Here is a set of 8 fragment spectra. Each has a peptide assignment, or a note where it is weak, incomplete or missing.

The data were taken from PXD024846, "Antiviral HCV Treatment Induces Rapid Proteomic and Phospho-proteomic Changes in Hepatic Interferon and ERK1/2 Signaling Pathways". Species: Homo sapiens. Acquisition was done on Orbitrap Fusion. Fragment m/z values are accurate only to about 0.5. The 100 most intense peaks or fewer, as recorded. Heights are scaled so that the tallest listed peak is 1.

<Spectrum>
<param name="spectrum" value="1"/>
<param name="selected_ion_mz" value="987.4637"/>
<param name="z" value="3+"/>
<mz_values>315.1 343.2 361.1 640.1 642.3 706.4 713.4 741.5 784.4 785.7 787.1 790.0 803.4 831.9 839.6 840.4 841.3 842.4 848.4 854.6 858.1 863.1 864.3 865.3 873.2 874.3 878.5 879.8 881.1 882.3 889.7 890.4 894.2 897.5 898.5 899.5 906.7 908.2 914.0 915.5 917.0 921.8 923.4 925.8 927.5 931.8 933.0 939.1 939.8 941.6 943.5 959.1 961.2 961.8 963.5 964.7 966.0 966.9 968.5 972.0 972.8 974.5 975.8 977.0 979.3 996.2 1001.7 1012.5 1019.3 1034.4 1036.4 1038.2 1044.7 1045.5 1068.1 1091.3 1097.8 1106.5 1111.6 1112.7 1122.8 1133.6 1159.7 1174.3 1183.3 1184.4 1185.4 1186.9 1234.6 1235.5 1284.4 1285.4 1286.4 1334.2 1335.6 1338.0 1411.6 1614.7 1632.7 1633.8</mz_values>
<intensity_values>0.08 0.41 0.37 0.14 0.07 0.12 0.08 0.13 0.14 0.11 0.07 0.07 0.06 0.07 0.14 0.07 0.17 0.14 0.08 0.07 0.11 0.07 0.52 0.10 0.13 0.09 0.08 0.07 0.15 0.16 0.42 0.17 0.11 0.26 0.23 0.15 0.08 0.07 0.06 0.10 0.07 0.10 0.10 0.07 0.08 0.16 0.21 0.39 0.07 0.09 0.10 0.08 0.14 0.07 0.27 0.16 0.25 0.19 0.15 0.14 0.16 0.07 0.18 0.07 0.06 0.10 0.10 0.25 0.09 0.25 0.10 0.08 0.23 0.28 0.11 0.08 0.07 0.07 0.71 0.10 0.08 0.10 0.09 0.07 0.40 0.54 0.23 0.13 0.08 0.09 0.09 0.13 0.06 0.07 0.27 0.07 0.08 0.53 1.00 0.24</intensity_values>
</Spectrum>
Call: no confident match

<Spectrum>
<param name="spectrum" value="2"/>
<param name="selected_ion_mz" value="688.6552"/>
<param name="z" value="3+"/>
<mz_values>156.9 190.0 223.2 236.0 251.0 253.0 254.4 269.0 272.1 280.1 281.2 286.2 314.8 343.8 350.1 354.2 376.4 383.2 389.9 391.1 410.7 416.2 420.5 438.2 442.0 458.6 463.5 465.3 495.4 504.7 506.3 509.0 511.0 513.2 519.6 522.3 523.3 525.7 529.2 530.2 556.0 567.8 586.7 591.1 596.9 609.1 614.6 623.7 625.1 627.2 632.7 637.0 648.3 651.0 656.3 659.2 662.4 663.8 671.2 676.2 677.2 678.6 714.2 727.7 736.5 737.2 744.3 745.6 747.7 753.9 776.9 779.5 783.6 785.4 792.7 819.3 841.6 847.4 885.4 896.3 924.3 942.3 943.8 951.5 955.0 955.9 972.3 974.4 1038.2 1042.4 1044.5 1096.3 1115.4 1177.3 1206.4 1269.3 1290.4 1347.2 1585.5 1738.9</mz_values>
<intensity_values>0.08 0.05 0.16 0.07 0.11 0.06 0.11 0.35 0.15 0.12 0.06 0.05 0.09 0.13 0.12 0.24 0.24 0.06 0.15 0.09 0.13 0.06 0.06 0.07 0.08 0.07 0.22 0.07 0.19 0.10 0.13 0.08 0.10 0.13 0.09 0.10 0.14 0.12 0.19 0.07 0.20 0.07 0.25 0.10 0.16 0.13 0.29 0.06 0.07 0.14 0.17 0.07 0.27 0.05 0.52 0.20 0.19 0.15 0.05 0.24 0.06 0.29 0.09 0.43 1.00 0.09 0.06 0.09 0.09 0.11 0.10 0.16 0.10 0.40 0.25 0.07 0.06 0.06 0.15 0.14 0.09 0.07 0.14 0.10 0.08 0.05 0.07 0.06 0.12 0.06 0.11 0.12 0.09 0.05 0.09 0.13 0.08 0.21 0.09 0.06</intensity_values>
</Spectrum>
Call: [TMT6plex]-LVSFHDDS[Phospho]DEDLLHI
Match confidence: 0.90
Alternatives: [TMT6plex]-LVS[Phospho]FHDDSDEDLLHI (0.05)
Modified residues: a TMT 6/10/11-plex tag on the N-terminus and phosphorylation on S8; Share of listed intensity explained: 36%; Bonds covered: 7 of 14
Matched peaks under the best match: 736.5 b(11)-H3PO4^2, 656.3 precursor-H3PO4^3, 727.7 b(10)^2, 785.4 b(11)^2, 269.0 y(2), 678.6 b(10)-H3PO4^2, 792.7 b(12)-H3PO4^2, 676.2 b(4), 495.4 y(4), 529.2 b(3), 596.9 b(8)-H2O^2, 513.2 b(7)-H2O^2, 251.0 y(2)-H2O, 522.3 b(7)^2, 511.0 y(8)^2, 519.6 y(9)-H3PO4^2, 509.0 y(13)-H3PO4^3, 1290.4 y(11)-H3PO4, 442.0 b(2), 530.2 b(3) M+1, 677.2 b(4) M+1

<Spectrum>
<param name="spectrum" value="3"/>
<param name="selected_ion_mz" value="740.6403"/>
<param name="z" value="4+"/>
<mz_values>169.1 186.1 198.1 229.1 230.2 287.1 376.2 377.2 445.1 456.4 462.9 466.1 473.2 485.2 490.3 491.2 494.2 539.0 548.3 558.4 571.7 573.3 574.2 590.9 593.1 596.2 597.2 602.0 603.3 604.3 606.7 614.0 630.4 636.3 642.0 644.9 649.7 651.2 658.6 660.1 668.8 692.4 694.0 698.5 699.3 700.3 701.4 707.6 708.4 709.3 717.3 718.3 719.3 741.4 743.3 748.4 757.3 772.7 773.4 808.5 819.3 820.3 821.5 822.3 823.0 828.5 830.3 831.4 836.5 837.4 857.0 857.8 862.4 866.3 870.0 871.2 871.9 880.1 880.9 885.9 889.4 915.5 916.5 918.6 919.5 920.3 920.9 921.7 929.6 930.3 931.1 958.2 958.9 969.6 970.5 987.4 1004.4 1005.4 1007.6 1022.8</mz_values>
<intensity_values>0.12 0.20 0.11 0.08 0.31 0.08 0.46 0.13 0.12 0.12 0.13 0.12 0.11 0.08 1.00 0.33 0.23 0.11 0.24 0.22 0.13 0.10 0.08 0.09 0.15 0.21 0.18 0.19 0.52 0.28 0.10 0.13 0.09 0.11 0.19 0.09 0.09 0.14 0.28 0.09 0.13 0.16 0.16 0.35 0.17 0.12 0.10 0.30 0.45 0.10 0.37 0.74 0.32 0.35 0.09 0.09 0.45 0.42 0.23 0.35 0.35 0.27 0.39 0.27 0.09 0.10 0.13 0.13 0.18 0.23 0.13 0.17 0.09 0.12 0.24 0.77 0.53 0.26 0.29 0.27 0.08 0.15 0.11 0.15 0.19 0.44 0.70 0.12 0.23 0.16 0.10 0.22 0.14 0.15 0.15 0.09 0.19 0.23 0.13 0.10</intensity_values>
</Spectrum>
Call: [TMT6plex]-QGHRPLS[Phospho]QSIVEAGSVGQTDLNK[TMT6plex]
Match confidence: 0.85
Alternatives: [TMT6plex]-QGHRPLSQS[Phospho]IVEAGSVGQTDLNK[TMT6plex] (0.15)
Modified residues: a TMT 6/10/11-plex tag on the N-terminus, phosphorylation on S7 and a TMT 6/10/11-plex tag on K23; Share of listed intensity explained: 34%; Bonds covered: 11 of 22
Matched peaks under the best match: 490.3 y(2), 718.3 y(4), 603.3 y(3), 376.2 y(1), 757.3 b(11)^2, 708.4 b(4), 772.7 b(12)-H3PO4^2, 821.5 b(12)^2, 819.3 y(5), 491.2 y(2) M+1, 719.3 y(4) M+1, 604.3 y(3) M+1, 880.1 b(15)-H3PO4^2, 558.4 b(8)-H3PO4^2, 602.0 b(9)-H3PO4^2, 1004.4 y(7), 836.5 b(14)-H3PO4^2, 377.2 y(1) M+1, 830.3 y(14)^2, 857.0 b(13)^2, 473.2 y(2)-NH3, 709.3 b(4) M+1

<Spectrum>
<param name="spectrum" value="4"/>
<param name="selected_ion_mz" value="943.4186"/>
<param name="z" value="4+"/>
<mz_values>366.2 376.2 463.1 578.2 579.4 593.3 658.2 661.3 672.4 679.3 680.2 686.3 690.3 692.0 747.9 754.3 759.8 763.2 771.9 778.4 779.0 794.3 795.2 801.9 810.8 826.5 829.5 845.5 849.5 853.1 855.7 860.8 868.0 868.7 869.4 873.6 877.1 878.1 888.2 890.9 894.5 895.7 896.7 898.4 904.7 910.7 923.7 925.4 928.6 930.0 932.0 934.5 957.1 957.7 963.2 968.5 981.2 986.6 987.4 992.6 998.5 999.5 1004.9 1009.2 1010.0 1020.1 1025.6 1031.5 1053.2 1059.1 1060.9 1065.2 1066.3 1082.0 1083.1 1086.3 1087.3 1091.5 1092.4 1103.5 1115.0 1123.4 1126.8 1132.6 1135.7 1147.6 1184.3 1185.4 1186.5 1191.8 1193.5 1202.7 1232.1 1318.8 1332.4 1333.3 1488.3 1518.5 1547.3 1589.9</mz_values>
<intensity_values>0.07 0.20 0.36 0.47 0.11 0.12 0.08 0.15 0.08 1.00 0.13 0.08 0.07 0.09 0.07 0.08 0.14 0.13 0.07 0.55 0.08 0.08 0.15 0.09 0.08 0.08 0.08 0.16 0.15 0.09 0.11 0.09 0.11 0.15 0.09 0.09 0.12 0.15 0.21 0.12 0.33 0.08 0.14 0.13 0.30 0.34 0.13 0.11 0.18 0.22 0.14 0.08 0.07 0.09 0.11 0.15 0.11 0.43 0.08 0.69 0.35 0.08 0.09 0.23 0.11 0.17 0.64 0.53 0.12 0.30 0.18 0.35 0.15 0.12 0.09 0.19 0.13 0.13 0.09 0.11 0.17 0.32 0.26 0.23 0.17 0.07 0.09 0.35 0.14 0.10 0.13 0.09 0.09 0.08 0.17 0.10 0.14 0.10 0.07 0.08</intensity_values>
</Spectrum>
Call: [TMT6plex]-TTS[Phospho]EDNEVFGEADANQNNGTSSQDTAVTDSK[TMT6plex]
Match confidence: 0.50
Alternatives: [TMT6plex]-TT[Phospho]SEDNEVFGEADANQNNGTSSQDTAVTDSK[TMT6plex] (0.25); [TMT6plex]-T[Phospho]TSEDNEVFGEADANQNNGTSSQDTAVTDSK[TMT6plex] (0.25)
Matched peaks under the best match: 679.3 y(4), 778.4 y(5), 578.2 y(3), 463.1 y(2), 998.5 y(17)^2, 1185.4 b(8), 1123.4 b(18)^2, 376.2 y(1), 1086.3 b(7), 1332.4 b(9), 661.3 y(4)-H2O, 849.5 y(6), 1186.5 b(8) M+1, 1193.5 y(9), 1091.5 y(19)^2, 680.2 y(4) M+1, 1087.3 b(7) M+1, 1518.5 b(11), 1333.3 b(9) M+1, 1191.8 y(21)^2, 1202.7 b(20)^2

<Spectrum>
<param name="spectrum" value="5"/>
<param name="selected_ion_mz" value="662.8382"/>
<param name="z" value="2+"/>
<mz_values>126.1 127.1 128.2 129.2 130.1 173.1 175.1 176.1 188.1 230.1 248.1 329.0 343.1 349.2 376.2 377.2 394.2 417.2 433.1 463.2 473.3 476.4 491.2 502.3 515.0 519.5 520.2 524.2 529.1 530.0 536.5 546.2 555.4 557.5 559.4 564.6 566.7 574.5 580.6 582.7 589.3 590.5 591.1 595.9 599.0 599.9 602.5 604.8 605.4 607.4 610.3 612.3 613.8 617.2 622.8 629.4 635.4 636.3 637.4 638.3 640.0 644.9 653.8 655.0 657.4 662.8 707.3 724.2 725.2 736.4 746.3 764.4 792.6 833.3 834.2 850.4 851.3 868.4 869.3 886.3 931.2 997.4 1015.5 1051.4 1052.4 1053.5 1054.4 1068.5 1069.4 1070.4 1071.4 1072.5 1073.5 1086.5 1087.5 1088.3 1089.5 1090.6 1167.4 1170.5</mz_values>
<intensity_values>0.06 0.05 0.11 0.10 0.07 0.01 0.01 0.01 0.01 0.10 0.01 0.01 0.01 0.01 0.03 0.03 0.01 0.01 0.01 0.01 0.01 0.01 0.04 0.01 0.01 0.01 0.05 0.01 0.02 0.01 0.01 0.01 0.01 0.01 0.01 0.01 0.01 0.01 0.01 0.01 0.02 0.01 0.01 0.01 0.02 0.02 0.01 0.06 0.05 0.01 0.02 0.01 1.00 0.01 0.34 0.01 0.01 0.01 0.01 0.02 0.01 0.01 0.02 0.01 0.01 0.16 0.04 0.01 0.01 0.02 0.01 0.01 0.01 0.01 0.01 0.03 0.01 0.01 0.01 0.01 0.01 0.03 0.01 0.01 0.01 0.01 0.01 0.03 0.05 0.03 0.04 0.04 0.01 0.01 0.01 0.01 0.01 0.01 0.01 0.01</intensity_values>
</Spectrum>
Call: [TMT6plex]-FNFS[Phospho]GSK[TMT6plex]
Match confidence: 0.80
Alternatives: [TMT6plex]-FNFSGS[Phospho]K[TMT6plex] (0.20)
Matched peaks under the best match: 613.8 precursor-H3PO4^2, 520.2 y(3), 707.3 b(4)-H3PO4, 491.2 b(2), 376.2 y(1), 850.4 y(6)-H3PO4, 653.8 precursor-H2O^2, 589.3 y(4)-H3PO4, 736.4 y(5)-H3PO4

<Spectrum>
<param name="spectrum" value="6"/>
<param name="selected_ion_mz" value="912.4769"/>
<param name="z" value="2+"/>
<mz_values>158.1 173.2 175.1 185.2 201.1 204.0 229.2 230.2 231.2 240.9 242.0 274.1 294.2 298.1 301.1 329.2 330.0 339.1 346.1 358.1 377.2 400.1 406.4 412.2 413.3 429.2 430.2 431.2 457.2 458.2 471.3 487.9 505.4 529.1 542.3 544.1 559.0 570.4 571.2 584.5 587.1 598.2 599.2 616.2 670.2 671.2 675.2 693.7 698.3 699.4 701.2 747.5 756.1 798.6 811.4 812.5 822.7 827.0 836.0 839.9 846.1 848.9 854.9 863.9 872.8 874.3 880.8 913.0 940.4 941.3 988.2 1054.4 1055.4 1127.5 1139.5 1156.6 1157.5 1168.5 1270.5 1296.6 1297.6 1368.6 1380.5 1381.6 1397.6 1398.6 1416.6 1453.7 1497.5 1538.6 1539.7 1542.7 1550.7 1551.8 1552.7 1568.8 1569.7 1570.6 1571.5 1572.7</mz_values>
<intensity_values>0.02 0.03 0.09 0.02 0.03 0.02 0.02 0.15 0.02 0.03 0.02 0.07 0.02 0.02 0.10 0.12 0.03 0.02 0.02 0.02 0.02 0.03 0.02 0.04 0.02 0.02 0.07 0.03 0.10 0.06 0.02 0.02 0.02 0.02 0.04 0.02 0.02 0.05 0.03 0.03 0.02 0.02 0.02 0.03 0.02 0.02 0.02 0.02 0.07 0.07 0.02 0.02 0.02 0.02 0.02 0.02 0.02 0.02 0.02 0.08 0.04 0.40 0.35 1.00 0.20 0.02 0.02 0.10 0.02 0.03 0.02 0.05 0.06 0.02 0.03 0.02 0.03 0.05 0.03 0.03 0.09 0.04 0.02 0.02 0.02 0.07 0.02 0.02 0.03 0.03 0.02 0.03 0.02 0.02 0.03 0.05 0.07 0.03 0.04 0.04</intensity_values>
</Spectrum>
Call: [TMT6plex]-VQIQLENLESS[Phospho]VR
Match confidence: 0.60
Alternatives: [TMT6plex]-VQIQLENLES[Phospho]SVR (0.40)
Matched peaks under the best match: 863.9 precursor-H3PO4^2, 329.2 b(1), 301.1 a(1), 457.2 b(2), 175.1 y(1), 699.4 y(12)-H3PO4^2, 698.3 b(4), 274.1 y(2), 430.2 y(4)-H3PO4, 1054.4 b(7), 570.4 b(3), 542.3 a(3), 1296.6 b(9), 1397.6 y(12)-H3PO4, 811.4 b(5), 1551.8 b(12)-H3PO4, 429.2 a(2), 1156.6 y(10)-H3PO4, 1550.7 b(11)

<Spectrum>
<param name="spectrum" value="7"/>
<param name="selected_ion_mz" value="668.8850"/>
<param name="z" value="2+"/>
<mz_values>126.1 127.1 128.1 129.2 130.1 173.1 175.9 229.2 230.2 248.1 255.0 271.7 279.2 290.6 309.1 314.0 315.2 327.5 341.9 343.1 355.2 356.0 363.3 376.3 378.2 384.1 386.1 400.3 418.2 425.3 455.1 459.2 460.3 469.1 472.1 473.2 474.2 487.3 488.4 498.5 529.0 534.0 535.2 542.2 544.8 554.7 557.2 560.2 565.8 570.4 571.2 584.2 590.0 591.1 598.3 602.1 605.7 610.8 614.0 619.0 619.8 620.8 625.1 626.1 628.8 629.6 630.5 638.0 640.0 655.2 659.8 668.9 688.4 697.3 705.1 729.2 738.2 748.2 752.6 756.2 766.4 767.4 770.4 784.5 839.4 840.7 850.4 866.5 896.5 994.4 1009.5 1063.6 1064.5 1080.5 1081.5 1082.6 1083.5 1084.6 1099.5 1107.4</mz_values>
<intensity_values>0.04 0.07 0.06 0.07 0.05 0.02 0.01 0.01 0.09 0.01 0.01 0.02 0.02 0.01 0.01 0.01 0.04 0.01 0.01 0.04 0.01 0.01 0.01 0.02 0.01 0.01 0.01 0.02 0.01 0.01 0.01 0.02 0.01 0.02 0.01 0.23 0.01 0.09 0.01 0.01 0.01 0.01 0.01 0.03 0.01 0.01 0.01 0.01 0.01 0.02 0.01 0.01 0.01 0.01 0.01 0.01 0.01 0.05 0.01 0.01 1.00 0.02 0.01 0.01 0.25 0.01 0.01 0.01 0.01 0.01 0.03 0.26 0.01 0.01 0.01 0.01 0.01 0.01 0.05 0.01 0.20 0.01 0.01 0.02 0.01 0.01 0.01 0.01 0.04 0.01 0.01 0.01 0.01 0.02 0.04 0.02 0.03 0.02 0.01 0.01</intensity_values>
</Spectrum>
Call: [TMT6plex]-IGSPLS[Phospho]PK[TMT6plex]
Match confidence: 0.98
Alternatives: none close
Modified residues: a TMT 6/10/11-plex tag on the N-terminus, phosphorylation on S6 and a TMT 6/10/11-plex tag on K8; Share of listed intensity explained: 51%; Bonds covered: 3 of 7
Matched peaks: 619.8 precursor-H3PO4^2, 473.2 y(2), 766.4 b(6)-H3PO4, 487.3 b(3), 752.6 y(5)-H3PO4, 896.5 y(7)-H3PO4, 343.1 b(1), 315.2 a(1), 659.8 precursor-H2O^2, 542.2 y(3)-H3PO4, 459.2 a(3), 474.2 y(2) M+1, 767.4 b(6)-H3PO4 M+1, 488.4 b(3) M+1

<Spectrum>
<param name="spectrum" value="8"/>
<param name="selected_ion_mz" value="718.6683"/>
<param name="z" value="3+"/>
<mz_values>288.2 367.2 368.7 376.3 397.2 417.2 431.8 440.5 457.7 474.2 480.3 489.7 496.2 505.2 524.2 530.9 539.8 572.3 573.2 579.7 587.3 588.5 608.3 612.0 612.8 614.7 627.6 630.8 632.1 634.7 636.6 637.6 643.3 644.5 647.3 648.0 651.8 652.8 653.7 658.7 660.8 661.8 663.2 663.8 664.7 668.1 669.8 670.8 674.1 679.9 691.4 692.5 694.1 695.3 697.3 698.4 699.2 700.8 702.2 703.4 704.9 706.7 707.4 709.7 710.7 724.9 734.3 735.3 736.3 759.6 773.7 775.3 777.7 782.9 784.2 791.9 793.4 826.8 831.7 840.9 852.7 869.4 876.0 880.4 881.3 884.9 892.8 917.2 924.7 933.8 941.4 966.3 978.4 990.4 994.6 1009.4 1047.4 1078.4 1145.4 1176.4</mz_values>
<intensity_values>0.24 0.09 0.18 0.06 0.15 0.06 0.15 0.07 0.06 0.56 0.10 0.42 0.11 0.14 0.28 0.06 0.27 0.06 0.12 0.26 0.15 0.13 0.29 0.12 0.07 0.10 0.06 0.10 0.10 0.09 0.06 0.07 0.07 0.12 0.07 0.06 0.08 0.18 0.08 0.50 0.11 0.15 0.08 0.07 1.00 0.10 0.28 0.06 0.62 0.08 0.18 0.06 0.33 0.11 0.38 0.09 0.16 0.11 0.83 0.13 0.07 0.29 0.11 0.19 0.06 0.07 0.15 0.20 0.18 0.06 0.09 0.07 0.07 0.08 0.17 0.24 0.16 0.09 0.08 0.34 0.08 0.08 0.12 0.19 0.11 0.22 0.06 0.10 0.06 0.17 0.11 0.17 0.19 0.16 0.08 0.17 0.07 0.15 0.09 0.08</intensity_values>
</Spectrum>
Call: [TMT6plex]-HLQQGSES[Phospho]PM[Oxidation]M[Oxidation]IGELR
Match confidence: 0.98
Alternatives: none close
Modified residues: a TMT 6/10/11-plex tag on the N-terminus, phosphorylation on S8, oxidation on M10 and oxidation on M11; Share of listed intensity explained: 44%; Bonds covered: 14 of 15
Matched peaks: 702.2 b(10)-H2O^2 or b(10)-NH3^2, 474.2 y(4), 489.7 y(8)^2, 840.9 b(12)^2, 608.3 b(3), 524.2 y(9)-H3PO4^2, 539.8 b(8)-H3PO4^2, 288.2 y(2), 791.9 b(12)-H3PO4^2, 884.9 b(14)-H3PO4^2, 735.3 b(11)-H3PO4^2, 880.4 b(6), 709.7 y(12)^2, 978.4 y(8), 368.7 b(4)^2, 784.2 b(11)^2, 933.8 b(14)^2, 1009.4 b(7), 793.4 b(5), 990.4 b(15)^2, 587.3 y(5), 397.2 b(5)^2, 734.3 y(6), 661.8 b(10)-H3PO4^2, 505.2 b(7)^2, 573.2 y(9)^2, 941.4 b(15)-H3PO4^2, 480.3 b(2), 367.2 b(1), 1145.4 y(9), 773.7 y(13)^2, 869.4 b(13)^2, 1176.4 b(8), 724.9 y(13)-H3PO4^2, 1047.4 y(9)-H3PO4, 417.2 y(3)